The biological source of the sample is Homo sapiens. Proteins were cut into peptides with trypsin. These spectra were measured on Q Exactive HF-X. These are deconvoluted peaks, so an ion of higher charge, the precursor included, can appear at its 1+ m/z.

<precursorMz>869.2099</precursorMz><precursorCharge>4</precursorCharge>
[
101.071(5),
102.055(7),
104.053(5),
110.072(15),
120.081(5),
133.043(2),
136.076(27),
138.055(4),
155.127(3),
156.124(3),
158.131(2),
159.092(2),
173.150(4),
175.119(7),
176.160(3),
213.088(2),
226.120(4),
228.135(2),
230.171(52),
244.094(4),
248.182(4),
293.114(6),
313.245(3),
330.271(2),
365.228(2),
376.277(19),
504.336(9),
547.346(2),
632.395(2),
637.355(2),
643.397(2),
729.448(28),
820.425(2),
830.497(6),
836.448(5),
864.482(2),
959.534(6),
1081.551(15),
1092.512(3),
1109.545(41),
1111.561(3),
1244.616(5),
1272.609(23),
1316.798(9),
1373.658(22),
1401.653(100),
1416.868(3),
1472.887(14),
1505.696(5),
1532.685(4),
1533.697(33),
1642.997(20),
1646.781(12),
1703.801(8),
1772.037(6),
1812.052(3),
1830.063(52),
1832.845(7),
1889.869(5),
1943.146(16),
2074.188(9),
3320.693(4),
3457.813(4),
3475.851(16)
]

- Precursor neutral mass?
  The value is 3472.810 Da, the product of (m/z − 1.00728) and 4.

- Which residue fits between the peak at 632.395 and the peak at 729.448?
  Taking the difference yields 97.053, in agreement with proline (P), residue mass 97.053.

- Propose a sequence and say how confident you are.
  [TMT6plex]-RTGYESGEYEMLGEGLGVK[TMT6plex]ETPQQK[TMT6plex] [secure, 99%]

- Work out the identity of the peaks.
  [(101.071, "imm. Q"), (102.055, "imm. E"), (104.053, "imm. M"), (136.076, "imm. Y"), (226.120, "internal PQ"), (228.135, "internal GLG"), (230.171, "cleaved tag"), (244.094, "internal GEG"), (293.114, "internal YE"), (365.228, "y4(2+)"), (376.277, "y1"), (504.336, "y2"), (632.395, "y3"), (643.397, "internal GVK[TMT6plex]E"), (729.448, "y4"), (830.497, "y5"), (836.448, "b5"), (959.534, "y6"), (1081.551, "a8"), (1092.512, "b8-NH3"), (1109.545, "b8"), (1244.616, "a9"), (1272.609, "b9"), (1316.798, "y7"), (1373.658, "a10"), (1401.653, "b10"), (1472.887, "y9"), (1532.685, "b11"), (1642.997, "y11"), (1772.037, "y12")]

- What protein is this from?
  Dynactin subunit 2 (DCTN2, Q13561), residues 78 to 102.

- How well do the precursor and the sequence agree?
  We calculate m/z 869.2102, so the error is -0.3 ppm.